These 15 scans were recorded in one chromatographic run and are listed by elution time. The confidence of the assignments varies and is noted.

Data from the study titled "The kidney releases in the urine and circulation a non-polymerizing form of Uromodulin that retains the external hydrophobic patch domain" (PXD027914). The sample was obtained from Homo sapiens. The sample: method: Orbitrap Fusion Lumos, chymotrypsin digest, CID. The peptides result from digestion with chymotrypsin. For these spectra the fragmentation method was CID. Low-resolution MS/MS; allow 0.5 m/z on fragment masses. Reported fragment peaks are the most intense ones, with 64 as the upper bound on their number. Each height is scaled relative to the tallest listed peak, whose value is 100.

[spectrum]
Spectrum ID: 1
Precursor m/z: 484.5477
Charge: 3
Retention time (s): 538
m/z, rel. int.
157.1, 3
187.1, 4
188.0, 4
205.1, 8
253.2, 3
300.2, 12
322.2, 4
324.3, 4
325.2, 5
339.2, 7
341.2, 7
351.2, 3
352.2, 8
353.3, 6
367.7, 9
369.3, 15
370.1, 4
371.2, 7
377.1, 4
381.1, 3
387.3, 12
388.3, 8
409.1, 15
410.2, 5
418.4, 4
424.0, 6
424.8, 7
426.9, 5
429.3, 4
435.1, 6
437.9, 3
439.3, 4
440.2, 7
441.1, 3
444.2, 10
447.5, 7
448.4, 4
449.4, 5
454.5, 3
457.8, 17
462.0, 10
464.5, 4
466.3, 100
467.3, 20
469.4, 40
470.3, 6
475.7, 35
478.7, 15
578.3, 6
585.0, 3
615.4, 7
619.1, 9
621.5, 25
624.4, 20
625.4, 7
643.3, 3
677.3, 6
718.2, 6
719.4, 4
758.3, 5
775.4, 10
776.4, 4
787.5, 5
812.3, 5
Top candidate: RC(cam)TC(cam)VGNGRGEW
Confidence: 0.99
Also possible: -
Share of listed intensity explained: 17%; Protein match: Fibronectin (FN1, P02751)
Explained peaks: y1 +W at 205.1, y6 at 718.2, y7 +G at 775.4, b4 at 578.3, b5 +V at 677.3, b6 2+ +G at 367.7, b11 2+ at 624.4, b2-NH3 at 300.2, b8-H2O 2+ at 444.2, precursor-H2O 3+ at 478.7, y7 13C at 776.4

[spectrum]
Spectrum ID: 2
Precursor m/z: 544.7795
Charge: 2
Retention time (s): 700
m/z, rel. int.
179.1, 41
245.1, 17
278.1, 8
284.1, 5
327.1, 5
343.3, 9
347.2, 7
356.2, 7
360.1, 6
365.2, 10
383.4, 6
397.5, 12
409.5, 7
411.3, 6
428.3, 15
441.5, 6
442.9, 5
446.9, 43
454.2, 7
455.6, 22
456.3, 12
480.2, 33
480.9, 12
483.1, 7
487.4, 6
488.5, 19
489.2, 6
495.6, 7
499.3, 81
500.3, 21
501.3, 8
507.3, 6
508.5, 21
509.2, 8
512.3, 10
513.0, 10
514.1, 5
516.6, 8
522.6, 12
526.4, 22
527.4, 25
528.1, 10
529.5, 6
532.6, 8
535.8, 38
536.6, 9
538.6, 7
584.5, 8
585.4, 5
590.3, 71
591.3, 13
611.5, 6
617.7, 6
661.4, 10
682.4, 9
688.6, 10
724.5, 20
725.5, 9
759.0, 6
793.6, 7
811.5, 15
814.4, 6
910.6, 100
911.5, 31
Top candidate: RVTAAPQSVC(cam)
Confidence: 0.99
Also possible: -
Share of listed intensity explained: 51%; Protein match: Alpha-2-macroglobulin (A2M, P01023)
Explained peaks: y1 +C(cam) at 179.1, y2 +V at 278.1, y3 +S at 365.2, y5 +PQ at 590.3, y6 +A at 661.4, b4 at 428.3, b5 +A at 499.3, b7 +PQ at 724.5, b8 +S at 811.5, b9 +V at 910.6, y3-H2O at 347.2, b4-NH3 at 411.3, b8-H2O at 793.6, precursor-H2O 2+ at 535.8, b5 13C at 500.3, y5 13C at 591.3, b7 13C at 725.5, b9 13C at 911.5

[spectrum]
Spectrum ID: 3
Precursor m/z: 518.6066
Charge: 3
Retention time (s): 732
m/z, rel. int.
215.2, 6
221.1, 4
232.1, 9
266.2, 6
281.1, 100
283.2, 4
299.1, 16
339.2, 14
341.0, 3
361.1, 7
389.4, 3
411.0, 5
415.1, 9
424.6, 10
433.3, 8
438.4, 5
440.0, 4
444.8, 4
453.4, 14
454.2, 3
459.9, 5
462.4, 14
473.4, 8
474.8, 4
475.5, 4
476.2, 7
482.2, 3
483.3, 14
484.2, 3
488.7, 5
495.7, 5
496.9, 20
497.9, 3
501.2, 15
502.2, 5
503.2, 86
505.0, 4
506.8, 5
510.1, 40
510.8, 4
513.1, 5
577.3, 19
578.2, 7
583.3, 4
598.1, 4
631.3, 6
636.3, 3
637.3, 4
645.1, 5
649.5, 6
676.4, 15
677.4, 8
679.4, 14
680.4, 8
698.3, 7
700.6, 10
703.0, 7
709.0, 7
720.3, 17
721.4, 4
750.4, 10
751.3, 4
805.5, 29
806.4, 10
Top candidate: HQQQPGKAPRYLM
Confidence: 0.60
Also possible: -
Explained peaks: y5 at 679.4, y6 +A at 750.4, y11 2+ at 645.1, y12 2+ +Q at 709.0, b2 +HQ at 266.2, b6 at 676.4, b6 2+ at 339.2, b6 13C at 677.4, y5 13C at 680.4, y6 13C at 751.3

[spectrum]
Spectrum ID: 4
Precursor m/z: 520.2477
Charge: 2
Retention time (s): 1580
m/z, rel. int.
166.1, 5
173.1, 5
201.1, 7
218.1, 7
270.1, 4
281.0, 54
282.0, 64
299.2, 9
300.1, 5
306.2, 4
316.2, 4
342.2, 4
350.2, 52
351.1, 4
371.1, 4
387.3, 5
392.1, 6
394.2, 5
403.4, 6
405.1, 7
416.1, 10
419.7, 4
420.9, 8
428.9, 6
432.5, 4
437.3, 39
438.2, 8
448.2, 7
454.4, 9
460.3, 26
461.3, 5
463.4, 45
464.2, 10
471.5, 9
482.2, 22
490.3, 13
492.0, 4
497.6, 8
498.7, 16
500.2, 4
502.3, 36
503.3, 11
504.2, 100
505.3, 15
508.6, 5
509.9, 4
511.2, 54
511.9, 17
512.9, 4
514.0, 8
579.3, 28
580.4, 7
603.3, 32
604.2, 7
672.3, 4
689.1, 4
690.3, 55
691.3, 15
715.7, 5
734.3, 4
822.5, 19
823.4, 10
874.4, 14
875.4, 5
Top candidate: GC(cam)GKSLSPSF
Confidence: 0.99
Also possible: -
Share of listed intensity explained: 35%; Protein match: CD5 antigen-like (CD5L, O43866)
Explained peaks: y1 +F at 166.1, y3 +PS at 350.2, y4 +S at 437.3, y8 at 822.5, b2 +GC(cam) at 218.1, b5 +GKS at 490.3, b6 +L at 603.3, b7 +S at 690.3, b9 +PS at 874.4, b7-H2O at 672.3, precursor-H2O 2+ at 511.2, y3 13C at 351.1, y4 13C at 438.2, b6 13C at 604.2, b7 13C at 691.3, y8 13C at 823.4, b9 13C at 875.4

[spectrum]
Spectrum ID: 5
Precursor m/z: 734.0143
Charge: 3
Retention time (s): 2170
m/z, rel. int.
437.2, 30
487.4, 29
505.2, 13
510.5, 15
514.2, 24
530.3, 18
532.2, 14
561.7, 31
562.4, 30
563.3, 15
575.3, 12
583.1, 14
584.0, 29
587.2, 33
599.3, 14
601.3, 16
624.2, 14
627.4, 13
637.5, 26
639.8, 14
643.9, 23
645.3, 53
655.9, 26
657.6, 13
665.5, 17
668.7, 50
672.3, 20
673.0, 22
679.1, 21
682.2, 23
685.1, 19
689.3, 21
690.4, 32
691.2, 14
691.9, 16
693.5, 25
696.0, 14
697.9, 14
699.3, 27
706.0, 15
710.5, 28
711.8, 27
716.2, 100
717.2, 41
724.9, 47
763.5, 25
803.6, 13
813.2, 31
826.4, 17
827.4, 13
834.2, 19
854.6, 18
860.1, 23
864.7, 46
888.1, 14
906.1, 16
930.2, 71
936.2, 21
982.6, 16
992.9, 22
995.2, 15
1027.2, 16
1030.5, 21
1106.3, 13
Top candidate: none found

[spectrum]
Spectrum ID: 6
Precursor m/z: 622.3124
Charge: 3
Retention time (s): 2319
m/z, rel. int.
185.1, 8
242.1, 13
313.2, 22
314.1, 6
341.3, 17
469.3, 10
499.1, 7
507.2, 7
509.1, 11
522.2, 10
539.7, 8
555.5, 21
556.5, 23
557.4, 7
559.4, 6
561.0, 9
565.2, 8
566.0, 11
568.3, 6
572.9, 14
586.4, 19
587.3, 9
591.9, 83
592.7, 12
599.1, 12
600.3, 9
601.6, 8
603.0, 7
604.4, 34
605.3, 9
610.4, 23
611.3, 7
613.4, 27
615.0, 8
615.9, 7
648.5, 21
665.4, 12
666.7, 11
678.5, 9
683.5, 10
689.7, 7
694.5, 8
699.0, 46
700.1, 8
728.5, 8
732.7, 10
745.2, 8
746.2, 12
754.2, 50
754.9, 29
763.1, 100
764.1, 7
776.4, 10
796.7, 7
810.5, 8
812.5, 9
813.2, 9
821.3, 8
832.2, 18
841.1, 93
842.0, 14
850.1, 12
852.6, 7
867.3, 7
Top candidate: ALGVQTLPQTC(cam)DEPKAH
Confidence: 0.90
Also possible: -
Share of listed intensity explained: 41%; Protein match: Alpha-2-macroglobulin (A2M, P01023)
Explained peaks: y10 2+ at 591.9, y11 2+ +L at 648.5, y12 2+ +T at 699.0, y13 2+ +Q at 763.1, y13 3+ at 509.1, y14 2+ +V at 812.5, y15 2+ +G at 841.1, b2 +AL at 185.1, b3 +G at 242.1, b4 +V at 341.3, b5 +Q at 469.3, b7 +TL at 683.5, b7-H2O at 665.4

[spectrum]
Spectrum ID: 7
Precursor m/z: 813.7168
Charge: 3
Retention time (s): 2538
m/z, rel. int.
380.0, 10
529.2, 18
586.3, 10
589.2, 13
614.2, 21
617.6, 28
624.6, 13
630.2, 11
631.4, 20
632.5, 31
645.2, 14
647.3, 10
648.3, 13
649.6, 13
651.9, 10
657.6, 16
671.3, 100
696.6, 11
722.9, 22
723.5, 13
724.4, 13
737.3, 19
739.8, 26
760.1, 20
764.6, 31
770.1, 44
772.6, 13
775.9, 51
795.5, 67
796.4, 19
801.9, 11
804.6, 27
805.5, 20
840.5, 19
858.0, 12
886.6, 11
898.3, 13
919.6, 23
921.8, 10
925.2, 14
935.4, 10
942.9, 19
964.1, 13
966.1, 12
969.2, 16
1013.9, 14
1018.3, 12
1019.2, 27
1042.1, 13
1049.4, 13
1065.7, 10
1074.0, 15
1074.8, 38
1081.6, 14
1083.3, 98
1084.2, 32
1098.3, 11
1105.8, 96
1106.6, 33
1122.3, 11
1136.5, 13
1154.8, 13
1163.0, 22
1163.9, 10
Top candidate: IC(cam)ENQDSISSKLKEC(cam)C(cam)EKPL selected as M+1
Confidence: 0.98
Also possible: -
Share of listed intensity explained: 23%; Protein match: Albumin (ALB, P02768)
Explained peaks: y7 at 935.4, y11 2+ at 696.6, y12 2+ +S at 739.8, y18 2+ at 1083.3, y19 2+ +C(cam) at 1163.0, y19 3+ at 775.9, b5 at 645.2, b18 2+ at 1105.8

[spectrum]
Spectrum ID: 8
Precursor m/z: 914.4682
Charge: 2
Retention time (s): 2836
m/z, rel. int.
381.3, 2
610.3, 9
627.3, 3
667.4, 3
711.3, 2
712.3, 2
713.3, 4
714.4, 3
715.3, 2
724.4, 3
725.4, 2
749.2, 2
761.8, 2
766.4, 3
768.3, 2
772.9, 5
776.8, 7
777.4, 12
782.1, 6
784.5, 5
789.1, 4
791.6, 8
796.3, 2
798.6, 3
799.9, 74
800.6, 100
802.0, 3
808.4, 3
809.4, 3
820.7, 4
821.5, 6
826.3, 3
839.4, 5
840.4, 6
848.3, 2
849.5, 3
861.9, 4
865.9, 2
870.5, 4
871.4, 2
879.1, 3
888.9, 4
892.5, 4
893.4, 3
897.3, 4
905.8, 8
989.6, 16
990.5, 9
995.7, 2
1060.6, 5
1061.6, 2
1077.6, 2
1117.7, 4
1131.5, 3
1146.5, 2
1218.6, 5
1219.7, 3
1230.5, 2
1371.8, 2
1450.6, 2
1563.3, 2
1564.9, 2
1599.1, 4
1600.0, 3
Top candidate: TQPPSVSAAPGQKVTISC(cam)
Confidence: 0.90
Also possible: -
Share of listed intensity explained: 34%; Protein match: Immunoglobulin lambda variable 1-51 (IGLV1-51, P01701)
Explained peaks: y8 at 892.5, y9 +P at 989.6, y10 +A at 1060.6, y11 +A at 1131.5, y12 +S at 1218.6, y16 2+ at 799.9, b6 at 610.3, b8 +SA at 768.3, b9 +A at 839.4, b9-H2O at 821.5, y9 13C at 990.5, y10 13C at 1061.6, y12 13C at 1219.7

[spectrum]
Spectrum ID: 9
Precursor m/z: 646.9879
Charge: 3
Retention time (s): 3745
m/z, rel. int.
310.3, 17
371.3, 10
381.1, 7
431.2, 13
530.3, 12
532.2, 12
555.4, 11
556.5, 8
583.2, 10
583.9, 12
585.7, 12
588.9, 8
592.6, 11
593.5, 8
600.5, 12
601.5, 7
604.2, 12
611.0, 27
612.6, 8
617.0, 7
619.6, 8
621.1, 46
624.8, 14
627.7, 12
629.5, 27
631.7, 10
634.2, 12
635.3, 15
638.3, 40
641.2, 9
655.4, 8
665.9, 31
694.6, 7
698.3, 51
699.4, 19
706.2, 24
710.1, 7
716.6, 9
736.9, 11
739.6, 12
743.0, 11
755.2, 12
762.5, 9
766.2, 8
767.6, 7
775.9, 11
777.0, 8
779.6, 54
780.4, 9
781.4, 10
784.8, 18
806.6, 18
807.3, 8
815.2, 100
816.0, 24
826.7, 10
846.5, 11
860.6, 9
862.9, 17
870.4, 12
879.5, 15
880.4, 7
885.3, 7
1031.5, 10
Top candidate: RVDLVDFEGN(deam)HQFAKY
Confidence: 0.45
Also possible: RVDLVDFEGNHQFAKY selected as M+1 [0.10]; RVDLVDFEGNHQ(deam)FAKY [0.05]
A deamidated peptide is hard to tell from a heavier isotope of the unmodified one.
Explained peaks, assuming the first: y2 +KY at 310.3, y3 +A at 381.1, y10 2+ at 621.1, b3 +RVD at 371.3, b6 +LVD at 698.3, b9 +FEG at 1031.5, b13 2+ at 779.6, b14 2+ +A at 815.2, b15 2+ +K at 879.5, y5-H2O at 638.3, precursor-H2O 3+ at 641.2, b6 13C at 699.4

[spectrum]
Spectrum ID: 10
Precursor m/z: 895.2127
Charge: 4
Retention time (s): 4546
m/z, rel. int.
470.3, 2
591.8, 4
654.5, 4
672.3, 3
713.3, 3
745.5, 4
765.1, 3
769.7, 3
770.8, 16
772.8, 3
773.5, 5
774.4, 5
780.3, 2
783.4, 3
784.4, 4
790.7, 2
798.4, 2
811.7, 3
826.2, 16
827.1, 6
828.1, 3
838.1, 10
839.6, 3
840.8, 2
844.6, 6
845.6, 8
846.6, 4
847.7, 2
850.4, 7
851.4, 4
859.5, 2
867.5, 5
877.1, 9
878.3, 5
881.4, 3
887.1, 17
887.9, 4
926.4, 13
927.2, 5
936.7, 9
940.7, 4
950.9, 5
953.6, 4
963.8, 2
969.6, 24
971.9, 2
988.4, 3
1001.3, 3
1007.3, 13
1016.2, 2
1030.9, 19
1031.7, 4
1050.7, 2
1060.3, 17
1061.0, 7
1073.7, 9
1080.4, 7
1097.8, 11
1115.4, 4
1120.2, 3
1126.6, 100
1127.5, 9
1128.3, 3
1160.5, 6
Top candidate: TVSAEALESQELC(cam)GTEVPSVPEHGRKDTVIKPL selected as M+1
Confidence: 0.98
Also possible: -
Share of listed intensity explained: 32%; Protein match: Alpha-2-macroglobulin (A2M, P01023)
Explained peaks: y10 at 1126.6, y16 2+ at 887.1, y17 2+ +V at 936.7, y25 3+ at 926.4, y29 3+ at 1073.7, b7 at 672.3, b8-H2O at 783.4

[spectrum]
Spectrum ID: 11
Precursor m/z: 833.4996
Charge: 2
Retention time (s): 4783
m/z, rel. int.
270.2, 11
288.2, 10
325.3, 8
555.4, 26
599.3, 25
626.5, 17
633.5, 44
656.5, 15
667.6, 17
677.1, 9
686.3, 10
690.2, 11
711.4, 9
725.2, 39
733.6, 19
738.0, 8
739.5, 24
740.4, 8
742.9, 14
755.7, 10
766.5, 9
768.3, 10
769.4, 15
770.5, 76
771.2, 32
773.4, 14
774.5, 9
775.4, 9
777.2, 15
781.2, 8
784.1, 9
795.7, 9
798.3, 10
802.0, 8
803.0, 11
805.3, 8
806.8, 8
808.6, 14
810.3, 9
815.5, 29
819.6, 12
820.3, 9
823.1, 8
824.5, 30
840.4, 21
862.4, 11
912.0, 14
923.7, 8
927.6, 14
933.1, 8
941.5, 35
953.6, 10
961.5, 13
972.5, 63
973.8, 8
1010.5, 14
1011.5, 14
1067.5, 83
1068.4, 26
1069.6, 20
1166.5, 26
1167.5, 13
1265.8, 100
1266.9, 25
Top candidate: SISIPVKSDIAPVARL
Confidence: 0.99
Also possible: -
Share of listed intensity explained: 32%; Protein match: Alpha-2-macroglobulin (A2M, P01023)
Explained peaks: y5 at 555.4, y6 +A at 626.5, y7 +I at 739.5, y9 +SD at 941.5, y10 +K at 1069.6, y12 +PV at 1265.8, y12 2+ at 633.5, y14 2+ +SI at 733.6, b9 at 927.6, y2-H2O or b3-H2O at 270.2, b3 or y2 at 288.2, y13 2+ or b14 2+ at 690.2, precursor-H2O 2+ at 824.5, y7 13C at 740.4, y12 13C at 1266.9

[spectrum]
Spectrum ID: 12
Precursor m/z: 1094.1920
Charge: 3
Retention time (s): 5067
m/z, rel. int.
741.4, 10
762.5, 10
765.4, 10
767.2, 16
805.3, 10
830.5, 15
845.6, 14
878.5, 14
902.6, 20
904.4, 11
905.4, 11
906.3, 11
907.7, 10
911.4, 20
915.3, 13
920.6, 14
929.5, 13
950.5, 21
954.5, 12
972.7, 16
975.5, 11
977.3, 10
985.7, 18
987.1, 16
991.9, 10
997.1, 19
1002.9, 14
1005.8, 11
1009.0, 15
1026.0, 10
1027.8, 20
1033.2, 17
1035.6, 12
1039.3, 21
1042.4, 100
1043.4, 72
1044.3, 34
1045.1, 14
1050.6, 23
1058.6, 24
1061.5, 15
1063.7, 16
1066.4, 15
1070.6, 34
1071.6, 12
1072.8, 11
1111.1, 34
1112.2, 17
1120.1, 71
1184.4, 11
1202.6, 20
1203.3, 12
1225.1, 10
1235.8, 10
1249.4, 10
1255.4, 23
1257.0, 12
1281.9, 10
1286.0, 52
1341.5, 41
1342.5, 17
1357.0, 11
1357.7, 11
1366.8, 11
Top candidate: TVQRPGQTC(cam)QPILEEQC(cam)LVPDSSHC(cam)QVL selected as M+1
Confidence: 0.40
Also possible: TVQRPGQTC(cam)QPILEEQ(deam)C(cam)LVPDSSHC(cam)QVL [0.05]
A deamidated peptide is hard to tell from a heavier isotope of the unmodified one.
Explained peaks, assuming the first: y7 at 830.5, y9 +PD at 1042.4, b12 at 1366.8, y9 13C at 1043.4

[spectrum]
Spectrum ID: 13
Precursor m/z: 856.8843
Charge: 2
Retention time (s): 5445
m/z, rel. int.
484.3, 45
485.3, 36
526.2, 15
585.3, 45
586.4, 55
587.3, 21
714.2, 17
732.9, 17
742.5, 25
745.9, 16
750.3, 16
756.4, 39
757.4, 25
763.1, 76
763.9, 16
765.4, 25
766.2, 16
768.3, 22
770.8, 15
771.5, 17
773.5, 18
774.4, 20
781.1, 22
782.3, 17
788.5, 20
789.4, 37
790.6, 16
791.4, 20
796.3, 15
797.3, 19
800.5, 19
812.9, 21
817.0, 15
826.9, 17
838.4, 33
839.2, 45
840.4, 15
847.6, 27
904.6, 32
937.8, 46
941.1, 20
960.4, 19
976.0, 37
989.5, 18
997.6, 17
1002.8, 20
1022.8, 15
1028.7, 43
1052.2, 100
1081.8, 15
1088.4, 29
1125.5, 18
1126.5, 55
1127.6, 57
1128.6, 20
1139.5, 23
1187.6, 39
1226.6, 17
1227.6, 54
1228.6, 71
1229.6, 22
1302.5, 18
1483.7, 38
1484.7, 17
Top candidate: MWLEDQREVN(deam)TSGF
Confidence: 0.50
Also possible: -
Explained peaks: y5 at 526.2, y13 2+ at 791.4, b8 at 1088.4, b9 +V at 1187.6, b10 +N(deam) at 1302.5

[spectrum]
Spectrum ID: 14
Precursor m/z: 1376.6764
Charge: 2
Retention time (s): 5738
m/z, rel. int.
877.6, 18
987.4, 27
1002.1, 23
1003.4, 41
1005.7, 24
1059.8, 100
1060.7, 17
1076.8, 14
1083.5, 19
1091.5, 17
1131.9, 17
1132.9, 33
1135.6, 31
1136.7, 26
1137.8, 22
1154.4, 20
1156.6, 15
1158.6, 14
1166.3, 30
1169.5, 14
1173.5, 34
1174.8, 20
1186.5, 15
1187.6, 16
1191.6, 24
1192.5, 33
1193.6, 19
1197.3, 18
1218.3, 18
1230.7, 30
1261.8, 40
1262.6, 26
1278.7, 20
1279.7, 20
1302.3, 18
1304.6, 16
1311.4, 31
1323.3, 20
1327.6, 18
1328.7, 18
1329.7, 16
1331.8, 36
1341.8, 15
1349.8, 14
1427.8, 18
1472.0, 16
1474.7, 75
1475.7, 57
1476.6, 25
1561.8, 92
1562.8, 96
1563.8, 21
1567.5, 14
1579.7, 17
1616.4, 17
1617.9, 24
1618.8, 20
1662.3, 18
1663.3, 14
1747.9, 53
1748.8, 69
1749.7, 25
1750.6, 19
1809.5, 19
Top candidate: YELTQPSSVSVSPGQTARITC(cam)SGDVL
Confidence: 0.90
Also possible: -
Share of listed intensity explained: 45%; Protein match: Immunoglobulin lambda variable 3-27 (IGLV3-27, P01718)
Explained peaks: y10 at 1091.5, y11 +T at 1192.5, y14 +PGQ at 1474.7, y15 +S at 1561.8, y17 +SV at 1747.9, y21 2+ at 1059.8, y24 2+ +LTQ at 1230.7, b11 at 1191.6, b12 +S at 1278.7, b24 2+ at 1261.8, b25 2+ +V at 1311.4, b9-H2O at 987.4, y11 13C at 1193.6, b12 13C at 1279.7, y14 13C at 1475.7, y15 13C at 1562.8, y17 13C at 1748.8

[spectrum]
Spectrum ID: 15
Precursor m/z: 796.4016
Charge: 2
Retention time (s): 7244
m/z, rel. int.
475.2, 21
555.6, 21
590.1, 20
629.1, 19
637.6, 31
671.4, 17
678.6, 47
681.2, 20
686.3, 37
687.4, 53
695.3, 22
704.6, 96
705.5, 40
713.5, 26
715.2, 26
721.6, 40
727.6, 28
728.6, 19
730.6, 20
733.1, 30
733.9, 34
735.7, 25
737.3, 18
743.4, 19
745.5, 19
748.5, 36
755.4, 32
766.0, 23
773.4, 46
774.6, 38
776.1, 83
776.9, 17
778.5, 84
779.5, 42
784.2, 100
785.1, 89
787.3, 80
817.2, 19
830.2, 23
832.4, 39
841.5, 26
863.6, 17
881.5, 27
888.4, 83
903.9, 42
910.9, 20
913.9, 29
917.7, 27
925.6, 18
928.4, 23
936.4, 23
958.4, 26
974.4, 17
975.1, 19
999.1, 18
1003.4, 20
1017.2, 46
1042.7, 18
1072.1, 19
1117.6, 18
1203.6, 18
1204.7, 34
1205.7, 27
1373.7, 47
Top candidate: DIVM(ox)TQSPDSLAVSL
Confidence: 0.65
Also possible: -
Explained peaks: y7 at 704.6, y9 +SP at 888.4, y11 +TQ at 1117.6, b4 at 475.2, b9 at 1003.4, b11 +SL at 1203.6, b13 +AV at 1373.7, b6-H2O at 686.3, precursor-H2O 2+ at 787.3, y7 13C at 705.5